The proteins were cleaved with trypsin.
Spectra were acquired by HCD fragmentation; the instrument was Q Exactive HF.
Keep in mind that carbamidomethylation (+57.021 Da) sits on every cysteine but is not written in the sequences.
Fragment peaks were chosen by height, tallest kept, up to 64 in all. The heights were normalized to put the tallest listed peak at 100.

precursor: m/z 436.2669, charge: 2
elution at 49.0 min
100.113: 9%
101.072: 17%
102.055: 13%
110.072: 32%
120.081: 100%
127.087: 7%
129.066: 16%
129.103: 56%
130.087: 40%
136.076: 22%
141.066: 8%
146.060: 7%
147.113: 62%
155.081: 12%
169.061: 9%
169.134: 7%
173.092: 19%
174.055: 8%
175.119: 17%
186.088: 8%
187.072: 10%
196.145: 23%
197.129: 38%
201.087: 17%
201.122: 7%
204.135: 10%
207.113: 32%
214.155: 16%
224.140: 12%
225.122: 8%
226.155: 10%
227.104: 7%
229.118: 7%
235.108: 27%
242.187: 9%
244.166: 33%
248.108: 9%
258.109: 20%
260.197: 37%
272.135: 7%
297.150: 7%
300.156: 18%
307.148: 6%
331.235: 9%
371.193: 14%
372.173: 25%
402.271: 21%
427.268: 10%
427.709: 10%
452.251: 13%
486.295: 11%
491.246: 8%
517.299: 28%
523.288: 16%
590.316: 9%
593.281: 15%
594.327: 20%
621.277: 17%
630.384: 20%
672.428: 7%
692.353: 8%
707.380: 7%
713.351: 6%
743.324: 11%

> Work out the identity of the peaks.
147.113 → y1 +K
260.197 → y2 +L
331.235 → y3 +A
402.271 → y4 +A
517.299 → y5 +D
630.384 → y6 +L
129.103 → y1-H2O
130.087 → y1-NH3
242.187 → y2-H2O
224.140 → b2-H2O
225.122 → b2-NH3
452.251 → b4-H2O
523.288 → b5-H2O
594.327 → b6-H2O
101.072 → a1
214.155 → a2
258.109 → internal DAA
300.156 → internal LDA
371.193 → internal LDAA

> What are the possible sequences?
QLLDAALK 99%